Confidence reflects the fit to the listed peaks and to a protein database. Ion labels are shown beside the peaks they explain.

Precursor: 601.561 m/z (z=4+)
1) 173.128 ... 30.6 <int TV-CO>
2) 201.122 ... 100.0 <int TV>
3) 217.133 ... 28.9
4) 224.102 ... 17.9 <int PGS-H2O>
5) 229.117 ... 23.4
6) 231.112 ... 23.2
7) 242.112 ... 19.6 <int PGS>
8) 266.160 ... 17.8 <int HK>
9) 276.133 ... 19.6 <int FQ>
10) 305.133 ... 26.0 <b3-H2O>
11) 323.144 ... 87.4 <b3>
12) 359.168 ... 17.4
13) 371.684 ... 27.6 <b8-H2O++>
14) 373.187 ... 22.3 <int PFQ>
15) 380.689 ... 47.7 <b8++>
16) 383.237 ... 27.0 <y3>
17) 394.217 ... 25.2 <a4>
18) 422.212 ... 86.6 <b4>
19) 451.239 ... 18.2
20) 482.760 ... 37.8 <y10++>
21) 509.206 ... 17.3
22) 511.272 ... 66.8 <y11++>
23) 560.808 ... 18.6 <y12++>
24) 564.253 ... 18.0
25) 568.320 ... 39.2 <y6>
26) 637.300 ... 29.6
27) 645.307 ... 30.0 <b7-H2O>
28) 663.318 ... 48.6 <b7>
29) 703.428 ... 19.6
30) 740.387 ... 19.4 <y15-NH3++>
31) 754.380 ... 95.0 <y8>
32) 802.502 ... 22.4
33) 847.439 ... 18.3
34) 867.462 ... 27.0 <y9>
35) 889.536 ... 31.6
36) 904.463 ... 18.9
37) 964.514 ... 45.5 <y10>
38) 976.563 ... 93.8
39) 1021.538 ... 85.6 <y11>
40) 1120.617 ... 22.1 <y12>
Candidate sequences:
  GQHVPGSPFQFTVGPLGEGGAHKV	0.90
PTMs: none
Theoretical neutral mass: 2402.2131 Da
Bonds covered: 11 of 23
Observed mass: 2402.215 Da
Residues the ladder does not order: G1-H3, P5-S7, F9-T12, G17-E18, G19-A21, H22-V24

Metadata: The biological material was derived from Homo sapiens. Recorded for this sample: material: urine; method: MStern blot, Q Exactive, 75 min gradient, DDA. The technique used to fragment the peptides was HCD.